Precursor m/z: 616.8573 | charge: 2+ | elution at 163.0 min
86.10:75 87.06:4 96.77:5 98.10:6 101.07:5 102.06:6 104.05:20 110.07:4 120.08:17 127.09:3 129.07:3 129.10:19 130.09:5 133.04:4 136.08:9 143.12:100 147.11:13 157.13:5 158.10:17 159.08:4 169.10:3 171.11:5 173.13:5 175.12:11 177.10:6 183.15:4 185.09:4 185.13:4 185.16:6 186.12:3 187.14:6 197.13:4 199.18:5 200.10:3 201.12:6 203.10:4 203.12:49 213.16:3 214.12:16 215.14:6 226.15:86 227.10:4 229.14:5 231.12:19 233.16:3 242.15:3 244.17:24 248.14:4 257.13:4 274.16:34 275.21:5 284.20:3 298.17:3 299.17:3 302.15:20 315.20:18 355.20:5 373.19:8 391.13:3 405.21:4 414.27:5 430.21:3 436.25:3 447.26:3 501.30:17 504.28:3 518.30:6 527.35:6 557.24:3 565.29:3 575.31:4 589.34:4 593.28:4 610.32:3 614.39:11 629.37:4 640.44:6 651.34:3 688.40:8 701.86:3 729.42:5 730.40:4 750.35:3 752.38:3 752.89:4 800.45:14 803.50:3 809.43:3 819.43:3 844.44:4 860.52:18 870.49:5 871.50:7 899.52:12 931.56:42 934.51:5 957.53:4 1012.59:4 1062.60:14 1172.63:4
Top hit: (cam)-LMAGYILVAPK
Estimated confidence: highly likely
Mass error: +0.1 ppm | Matched intensity: 57% | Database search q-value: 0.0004 | Neutral mass: 1231.700 Da | Order taken from the database: none
What each peak is:
143.12 a1
226.15 y2-H2O
86.10 immonium L/I
931.56 y9
274.16 a2
244.17 y2
302.15 b2
104.05 immonium M
129.10 y1-H2O
315.20 y3
860.52 y8
1062.60 y10
147.11 y1
136.08 immonium Y
373.19 b3
527.35 y5
640.44 y6
185.16 int. LV-CO
130.09 y1-NH3
101.07 int. AG-CO
414.27 y4
171.11 b1
405.21 int. AGYI
593.28 b5
430.21 b4
298.17 y3-NH3
169.10 int. AP
803.50 y7
447.26 int. GYIL
129.07 int. AG
213.16 int. LV
284.20 int. LVA

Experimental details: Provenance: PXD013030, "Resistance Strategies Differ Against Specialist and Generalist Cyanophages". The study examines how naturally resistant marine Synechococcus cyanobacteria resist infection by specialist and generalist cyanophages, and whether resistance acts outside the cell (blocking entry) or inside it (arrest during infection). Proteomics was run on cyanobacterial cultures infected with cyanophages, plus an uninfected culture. The proteins underwent trypsin digestion. Acquired on Q Exactive with HCD.